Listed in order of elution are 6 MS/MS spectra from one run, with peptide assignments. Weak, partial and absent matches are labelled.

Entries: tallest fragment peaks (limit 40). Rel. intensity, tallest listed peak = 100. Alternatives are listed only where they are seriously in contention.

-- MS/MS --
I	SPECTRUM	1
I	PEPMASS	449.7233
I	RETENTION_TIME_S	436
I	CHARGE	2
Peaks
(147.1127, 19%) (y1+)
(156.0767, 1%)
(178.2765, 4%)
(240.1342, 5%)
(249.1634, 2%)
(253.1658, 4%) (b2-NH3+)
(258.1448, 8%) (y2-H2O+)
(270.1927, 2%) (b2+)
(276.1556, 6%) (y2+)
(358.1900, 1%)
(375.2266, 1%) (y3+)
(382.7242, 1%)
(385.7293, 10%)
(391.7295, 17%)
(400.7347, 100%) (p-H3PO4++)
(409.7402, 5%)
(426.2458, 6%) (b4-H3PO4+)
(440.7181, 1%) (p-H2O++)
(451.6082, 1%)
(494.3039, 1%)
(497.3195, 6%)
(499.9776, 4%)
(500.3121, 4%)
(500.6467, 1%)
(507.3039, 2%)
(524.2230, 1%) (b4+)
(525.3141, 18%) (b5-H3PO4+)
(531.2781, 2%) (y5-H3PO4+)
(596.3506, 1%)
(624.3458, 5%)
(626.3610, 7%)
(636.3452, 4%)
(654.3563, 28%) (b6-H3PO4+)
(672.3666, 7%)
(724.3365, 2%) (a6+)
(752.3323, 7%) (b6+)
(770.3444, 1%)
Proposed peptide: IRSS(ph)VEK
Confidence in the match: about even
Runners-up: IRS(ph)SVEK, about even
Localization is not certain.

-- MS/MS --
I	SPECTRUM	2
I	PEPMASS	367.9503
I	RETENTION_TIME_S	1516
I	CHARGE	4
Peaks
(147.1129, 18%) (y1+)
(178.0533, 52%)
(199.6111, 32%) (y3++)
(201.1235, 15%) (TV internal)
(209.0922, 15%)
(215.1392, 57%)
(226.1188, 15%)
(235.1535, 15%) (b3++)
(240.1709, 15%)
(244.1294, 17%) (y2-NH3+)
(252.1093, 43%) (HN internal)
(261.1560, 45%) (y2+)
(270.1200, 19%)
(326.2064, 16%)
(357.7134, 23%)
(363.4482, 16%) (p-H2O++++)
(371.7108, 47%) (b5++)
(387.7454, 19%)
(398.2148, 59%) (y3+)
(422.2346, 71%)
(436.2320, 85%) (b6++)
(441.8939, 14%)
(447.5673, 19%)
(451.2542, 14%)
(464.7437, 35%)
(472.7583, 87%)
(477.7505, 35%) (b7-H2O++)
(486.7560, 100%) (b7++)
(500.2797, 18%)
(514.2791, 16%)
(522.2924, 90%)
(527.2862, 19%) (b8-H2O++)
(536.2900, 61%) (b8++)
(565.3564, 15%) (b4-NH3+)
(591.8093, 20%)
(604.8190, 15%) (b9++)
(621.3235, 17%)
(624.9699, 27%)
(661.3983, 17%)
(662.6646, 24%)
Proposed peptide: (carb)-IRRLC(cam)ETVHNK
Confidence in the match: more likely than not

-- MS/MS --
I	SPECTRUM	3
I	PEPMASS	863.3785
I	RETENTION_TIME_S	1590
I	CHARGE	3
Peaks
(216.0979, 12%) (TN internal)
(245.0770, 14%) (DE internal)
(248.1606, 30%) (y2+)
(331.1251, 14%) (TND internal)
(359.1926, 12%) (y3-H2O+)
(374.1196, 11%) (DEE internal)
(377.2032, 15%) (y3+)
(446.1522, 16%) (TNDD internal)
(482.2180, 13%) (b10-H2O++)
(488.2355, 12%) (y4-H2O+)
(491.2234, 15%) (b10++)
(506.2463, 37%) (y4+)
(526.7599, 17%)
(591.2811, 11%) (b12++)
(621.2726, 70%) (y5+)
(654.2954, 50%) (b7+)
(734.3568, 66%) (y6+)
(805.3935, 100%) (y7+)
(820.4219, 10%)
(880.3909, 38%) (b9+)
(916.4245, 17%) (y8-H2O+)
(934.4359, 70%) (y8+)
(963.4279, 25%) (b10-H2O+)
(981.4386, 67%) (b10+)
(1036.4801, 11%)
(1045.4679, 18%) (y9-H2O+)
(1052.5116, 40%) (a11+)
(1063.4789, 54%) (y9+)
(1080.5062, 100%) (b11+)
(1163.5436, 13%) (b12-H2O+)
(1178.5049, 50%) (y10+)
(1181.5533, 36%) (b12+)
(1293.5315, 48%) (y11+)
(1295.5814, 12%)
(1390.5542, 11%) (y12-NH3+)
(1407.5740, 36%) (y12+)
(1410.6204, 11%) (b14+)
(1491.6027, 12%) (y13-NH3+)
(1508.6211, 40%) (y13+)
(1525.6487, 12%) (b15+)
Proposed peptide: ASN(-nh3)GNARPETVTNDDEEALDEETK
Confidence in the match: less likely
Runners-up: ASNGN(-nh3)ARPETVTNDDEEALDEETK, less likely
Localization is not certain.

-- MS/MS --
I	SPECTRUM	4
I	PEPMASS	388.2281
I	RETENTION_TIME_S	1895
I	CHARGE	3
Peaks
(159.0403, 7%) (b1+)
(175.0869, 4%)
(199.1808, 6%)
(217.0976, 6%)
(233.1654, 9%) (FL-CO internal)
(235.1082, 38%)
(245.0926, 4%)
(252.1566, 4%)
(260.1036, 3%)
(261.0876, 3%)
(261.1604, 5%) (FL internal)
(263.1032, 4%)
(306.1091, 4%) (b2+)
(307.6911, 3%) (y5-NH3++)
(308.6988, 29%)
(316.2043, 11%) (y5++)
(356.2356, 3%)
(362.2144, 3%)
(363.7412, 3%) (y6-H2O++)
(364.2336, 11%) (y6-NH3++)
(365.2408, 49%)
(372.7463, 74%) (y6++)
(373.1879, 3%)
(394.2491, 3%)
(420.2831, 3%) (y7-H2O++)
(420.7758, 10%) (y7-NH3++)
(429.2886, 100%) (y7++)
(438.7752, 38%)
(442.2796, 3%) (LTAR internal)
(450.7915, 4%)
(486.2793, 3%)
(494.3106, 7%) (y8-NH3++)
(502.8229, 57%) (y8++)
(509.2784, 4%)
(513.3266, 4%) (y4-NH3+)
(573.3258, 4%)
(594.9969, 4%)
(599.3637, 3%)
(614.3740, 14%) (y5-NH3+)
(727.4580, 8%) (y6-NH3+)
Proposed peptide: (carb)-DFLLTARRK
Confidence in the match: highly likely
Residues the ladder does not order: T5-K9

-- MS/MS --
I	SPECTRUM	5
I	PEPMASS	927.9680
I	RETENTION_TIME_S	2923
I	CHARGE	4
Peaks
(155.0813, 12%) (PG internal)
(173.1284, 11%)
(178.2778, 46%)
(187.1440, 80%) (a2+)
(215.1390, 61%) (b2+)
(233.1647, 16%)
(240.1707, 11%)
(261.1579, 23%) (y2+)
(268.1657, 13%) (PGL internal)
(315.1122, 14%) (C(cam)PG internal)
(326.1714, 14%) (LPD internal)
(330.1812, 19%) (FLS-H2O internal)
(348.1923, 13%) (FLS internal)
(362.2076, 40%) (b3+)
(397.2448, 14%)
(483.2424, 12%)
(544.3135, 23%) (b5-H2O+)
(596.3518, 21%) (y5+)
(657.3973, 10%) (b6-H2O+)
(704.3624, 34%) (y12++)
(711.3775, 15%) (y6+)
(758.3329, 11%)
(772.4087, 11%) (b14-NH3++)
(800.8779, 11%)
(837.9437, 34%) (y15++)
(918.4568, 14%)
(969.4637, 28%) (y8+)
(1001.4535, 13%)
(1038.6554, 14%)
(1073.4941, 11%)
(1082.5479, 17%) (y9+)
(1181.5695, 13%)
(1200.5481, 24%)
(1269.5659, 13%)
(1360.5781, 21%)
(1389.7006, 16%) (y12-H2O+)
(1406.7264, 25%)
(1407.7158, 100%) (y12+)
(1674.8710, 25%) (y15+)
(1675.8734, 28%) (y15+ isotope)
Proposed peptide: TLFLSIPESRSSIEDAQC(cam)PGLPDLIEEN(deam)HVVNK
Confidence in the match: highly likely
Residues the ladder does not order: T1-L2, L4-C18, P19-L21, P22-L24, H29-V31, N32-K33

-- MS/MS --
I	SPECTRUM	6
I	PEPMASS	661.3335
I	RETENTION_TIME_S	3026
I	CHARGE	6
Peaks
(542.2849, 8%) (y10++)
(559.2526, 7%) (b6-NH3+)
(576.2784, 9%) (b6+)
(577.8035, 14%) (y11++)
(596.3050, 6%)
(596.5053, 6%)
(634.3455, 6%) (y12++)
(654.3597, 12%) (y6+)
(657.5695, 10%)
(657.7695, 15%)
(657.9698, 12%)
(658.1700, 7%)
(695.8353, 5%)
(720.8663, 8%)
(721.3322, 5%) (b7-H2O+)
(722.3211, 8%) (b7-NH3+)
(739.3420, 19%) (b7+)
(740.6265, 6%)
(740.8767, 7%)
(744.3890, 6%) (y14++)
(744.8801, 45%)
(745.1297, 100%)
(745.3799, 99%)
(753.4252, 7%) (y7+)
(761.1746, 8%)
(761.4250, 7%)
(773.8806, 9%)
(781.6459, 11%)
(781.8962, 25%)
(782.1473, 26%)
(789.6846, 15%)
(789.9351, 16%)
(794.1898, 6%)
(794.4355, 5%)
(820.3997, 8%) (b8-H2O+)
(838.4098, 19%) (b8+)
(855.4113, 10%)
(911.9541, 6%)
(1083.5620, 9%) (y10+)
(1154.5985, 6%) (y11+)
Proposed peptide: QLGGGYYVFPGASHNRFEHSLGVGYLAGC(cam)LVHALGEK selected as M+2
Confidence in the match: highly likely
Residues the ladder does not order: Q1-Y6, F9-V23, G24-Y25, G28-L30, H32-K37

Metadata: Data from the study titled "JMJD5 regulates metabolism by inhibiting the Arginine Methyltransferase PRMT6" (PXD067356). The study's record names Homo sapiens and Mus musculus. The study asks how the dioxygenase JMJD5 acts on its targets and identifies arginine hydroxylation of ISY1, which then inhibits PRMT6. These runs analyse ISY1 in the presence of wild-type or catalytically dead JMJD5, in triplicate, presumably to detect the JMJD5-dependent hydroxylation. Sample conditions: genotype: JMJD5 catalytically dead mutant. Peptides were generated by digestion with trypsin. These are HCD spectra acquired on Orbitrap Fusion Lumos.